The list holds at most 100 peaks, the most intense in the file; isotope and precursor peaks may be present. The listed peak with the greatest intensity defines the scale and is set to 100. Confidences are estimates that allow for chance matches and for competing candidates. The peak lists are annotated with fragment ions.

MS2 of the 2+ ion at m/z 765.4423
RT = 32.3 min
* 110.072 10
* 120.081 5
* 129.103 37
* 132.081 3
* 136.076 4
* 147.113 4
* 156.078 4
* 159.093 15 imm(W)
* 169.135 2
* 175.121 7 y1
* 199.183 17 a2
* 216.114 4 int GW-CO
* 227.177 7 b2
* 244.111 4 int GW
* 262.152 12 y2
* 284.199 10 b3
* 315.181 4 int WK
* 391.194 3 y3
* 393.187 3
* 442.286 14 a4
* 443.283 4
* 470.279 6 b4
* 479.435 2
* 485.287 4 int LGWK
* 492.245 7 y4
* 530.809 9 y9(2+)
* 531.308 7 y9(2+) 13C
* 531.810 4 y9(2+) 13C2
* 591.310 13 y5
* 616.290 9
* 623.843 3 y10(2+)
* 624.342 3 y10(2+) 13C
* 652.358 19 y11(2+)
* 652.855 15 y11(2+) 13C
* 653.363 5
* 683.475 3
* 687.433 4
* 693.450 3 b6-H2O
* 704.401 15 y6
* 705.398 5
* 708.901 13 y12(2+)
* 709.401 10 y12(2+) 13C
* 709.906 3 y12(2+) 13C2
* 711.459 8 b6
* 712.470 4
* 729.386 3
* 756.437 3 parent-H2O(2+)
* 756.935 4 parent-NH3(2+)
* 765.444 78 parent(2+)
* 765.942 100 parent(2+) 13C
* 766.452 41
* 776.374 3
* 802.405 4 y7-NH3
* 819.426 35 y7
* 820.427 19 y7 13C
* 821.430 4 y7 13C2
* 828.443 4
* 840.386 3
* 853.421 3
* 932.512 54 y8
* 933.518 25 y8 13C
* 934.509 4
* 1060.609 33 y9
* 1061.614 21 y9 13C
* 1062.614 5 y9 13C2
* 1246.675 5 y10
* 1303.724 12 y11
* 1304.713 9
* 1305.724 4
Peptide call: LLGWKIDIVTESR
ID confidence: near certain, 99%
Also possible: nothing close
Mods: none; Calculated mass: 1528.8613 Da; Bond coverage: 12 of 12; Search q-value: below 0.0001; Source protein: Transcription termination/antitermination protein NusA (nusA, A0A4P6HLR2); Protein positions: 331-343; Residues the ladder does not order: none

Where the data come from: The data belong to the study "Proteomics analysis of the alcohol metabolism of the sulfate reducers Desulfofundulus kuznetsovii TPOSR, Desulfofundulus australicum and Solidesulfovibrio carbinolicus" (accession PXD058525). Sample details: material: cells; genotype: wild type; treatment: electron donor: ethanol; dose: 20 mM; medium: sulfate basal medium with cobalt and vitamin B12; time: mid-exponential phase. Peptides were generated by digestion with trypsin. MS2 spectra: HCD, acquired on Orbitrap Exploris 480.